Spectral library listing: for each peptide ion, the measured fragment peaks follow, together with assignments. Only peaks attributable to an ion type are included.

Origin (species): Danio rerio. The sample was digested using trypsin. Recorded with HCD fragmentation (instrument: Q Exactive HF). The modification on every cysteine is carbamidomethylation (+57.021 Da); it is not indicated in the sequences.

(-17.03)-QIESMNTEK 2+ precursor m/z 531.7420
129.103 58 y1-H2O
130.087 24 y1-NH3
147.113 47 y1
197.129 100 a2
225.124 39 b2
258.145 22 y2-H2O
354.167 10 b3
377.204 15 y3
474.219 12 y4-NH3
491.246 25 y4
622.286 26 y5
709.314 55 y6
820.355 14 y7-H2O
838.362 18 y7
Chance of being right: 99%

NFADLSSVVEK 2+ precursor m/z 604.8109
120.081 100 Imm-F
129.103 28 y1-H2O
130.086 12 y1-NH3
147.113 20 y1
234.124 81 a2
262.120 32 b2
276.155 7 y2
333.157 12 b3
375.223 11 y3
561.317 15 y5
648.354 20 y6
761.436 18 y7
876.470 36 y8
947.506 69 y9
Chance of being right: 99%

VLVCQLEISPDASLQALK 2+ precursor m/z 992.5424
129.103 7 y1-H2O
130.087 5 y1-NH3
133.043 11 Imm-C(cam)
147.113 9 y1
185.165 10 a2
213.160 37 b2
260.108 11 int. VC
260.197 6 y2
289.096 24 int. CQ
312.228 11 b3
331.235 6 y3
373.190 7 int. LVC
388.165 14 int. VCQ
459.291 9 y4
472.257 6 b4
531.223 16 int. CQLE
600.317 9 b5
659.409 5 y6
713.398 9 b6
730.443 10 y7
842.446 18 b7
942.528 63 y9
955.516 7 b8
1029.558 100 y10
1142.650 37 y11
1253.663 8 y12-H2O
1271.680 41 y12
1384.769 30 y13
1495.795 6 y14-NH3
1512.828 7 y14
1672.847 10 y15
1771.932 6 y16
Chance of being right: 99%